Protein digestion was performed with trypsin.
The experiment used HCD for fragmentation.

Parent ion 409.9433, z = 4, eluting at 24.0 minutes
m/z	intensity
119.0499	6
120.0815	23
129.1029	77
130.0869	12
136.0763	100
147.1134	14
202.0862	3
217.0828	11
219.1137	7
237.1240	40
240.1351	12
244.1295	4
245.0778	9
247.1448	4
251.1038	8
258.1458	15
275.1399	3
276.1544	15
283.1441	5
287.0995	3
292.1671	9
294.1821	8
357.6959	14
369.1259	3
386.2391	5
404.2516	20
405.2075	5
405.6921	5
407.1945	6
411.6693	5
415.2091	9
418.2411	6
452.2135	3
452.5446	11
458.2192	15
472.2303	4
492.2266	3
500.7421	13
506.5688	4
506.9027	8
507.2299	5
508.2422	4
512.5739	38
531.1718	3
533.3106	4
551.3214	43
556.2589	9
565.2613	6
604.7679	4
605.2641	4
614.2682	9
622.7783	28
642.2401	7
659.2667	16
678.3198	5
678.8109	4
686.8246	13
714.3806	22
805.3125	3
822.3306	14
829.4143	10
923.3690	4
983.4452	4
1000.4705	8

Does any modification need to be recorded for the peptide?
Nope.

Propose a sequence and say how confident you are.
TYKDEGNDYFKEK
ID confidence: 99%

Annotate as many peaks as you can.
[(120.0815, "imm(F)"), (129.1029, "y1-H2O"), (130.0869, "y1-NH3"), (136.0763, "imm(Y)"), (147.1134, "y1"), (217.0828, "internal DE-CO"), (237.1240, "a2"), (244.1295, "internal KD"), (245.0778, "internal DE"), (258.1458, "y2-H2O"), (276.1544, "y2"), (287.0995, "internal GND"), (292.1671, "internal YK"), (357.6959, "y5 2+"), (386.2391, "y3-H2O"), (404.2516, "y3"), (407.1945, "internal YKD"), (415.2091, "y6 2+"), (458.2192, "y11 3+"), (472.2303, "y7 2+"), (492.2266, "y8-NH3 2+"), (500.7421, "y8 2+"), (508.2422, "b4"), (512.5739, "y12 3+"), (533.3106, "y4-H2O"), (551.3214, "y4"), (556.2589, "y9-H2O 2+"), (565.2613, "y9 2+"), (614.2682, "y10-NH3 2+"), (622.7783, "y10 2+"), (686.8246, "y11 2+"), (714.3806, "y5"), (829.4143, "y6"), (923.3690, "b8"), (983.4452, "y8-NH3"), (1000.4705, "y8")]

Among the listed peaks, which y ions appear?
y1, y2, y3, y4, y5, y6, y7, y8, y9, y10, y11 and y12.

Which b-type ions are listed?
b4 and b8.

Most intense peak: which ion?
mz=136.0763; ion=imm(Y); description=the immonium ion of tyrosine

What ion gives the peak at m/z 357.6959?
The ion at m/z 357.6959 is y5 2+, corresponding to the last 5 residues (YFKEK), charge 2+.